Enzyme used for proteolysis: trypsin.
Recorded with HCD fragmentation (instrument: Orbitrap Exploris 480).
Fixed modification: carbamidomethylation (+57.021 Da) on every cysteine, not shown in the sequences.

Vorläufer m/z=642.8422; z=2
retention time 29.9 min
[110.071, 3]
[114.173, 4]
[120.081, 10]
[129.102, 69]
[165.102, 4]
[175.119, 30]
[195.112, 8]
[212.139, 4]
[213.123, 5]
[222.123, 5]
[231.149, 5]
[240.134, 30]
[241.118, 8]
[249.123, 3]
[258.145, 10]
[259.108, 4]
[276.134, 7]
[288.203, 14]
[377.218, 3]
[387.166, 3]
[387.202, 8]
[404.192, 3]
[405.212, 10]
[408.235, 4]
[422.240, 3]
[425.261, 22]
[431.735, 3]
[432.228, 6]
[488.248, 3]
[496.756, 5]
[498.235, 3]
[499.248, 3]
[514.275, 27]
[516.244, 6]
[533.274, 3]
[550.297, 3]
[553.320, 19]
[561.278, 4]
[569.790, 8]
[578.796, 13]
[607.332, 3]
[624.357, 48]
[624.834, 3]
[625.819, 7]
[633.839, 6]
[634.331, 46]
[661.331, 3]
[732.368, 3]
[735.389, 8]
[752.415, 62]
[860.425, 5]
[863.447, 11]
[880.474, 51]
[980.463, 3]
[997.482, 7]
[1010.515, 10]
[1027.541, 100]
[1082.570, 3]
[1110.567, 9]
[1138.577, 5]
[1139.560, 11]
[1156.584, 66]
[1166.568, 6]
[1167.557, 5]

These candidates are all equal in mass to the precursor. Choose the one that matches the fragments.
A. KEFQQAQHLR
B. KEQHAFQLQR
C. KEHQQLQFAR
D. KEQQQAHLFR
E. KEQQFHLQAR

Final answer: A, KEFQQAQHLR.

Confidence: 0.99
Marked peaks:
110.071  immonium H
120.081  immonium F
175.119  y1
240.134  b2-H2O
241.118  b2-NH3
258.145  b2
276.134  int FQ
288.203  y2
377.218  a3
387.202  b3-H2O
404.192  int FQQ
405.212  b3
408.235  y3-NH3
425.261  y3
432.228  y7-NH3++
499.248  b8++
514.275  y8++
516.244  b4-NH3
533.274  b4
553.320  y4
569.790  y9-H2O++
578.796  y9++
607.332  y5-NH3
624.357  y5
633.839  prec-H2O++
634.331  prec-NH3++
661.331  b5
732.368  b6
735.389  y6-NH3
752.415  y6
860.425  b7
863.447  y7-NH3
880.474  y7
980.463  b8-NH3
997.482  b8
1010.515  y8-NH3
1027.541  y8
1082.570  a9
1110.567  b9
1138.577  y9-H2O
1139.560  y9-NH3
1156.584  y9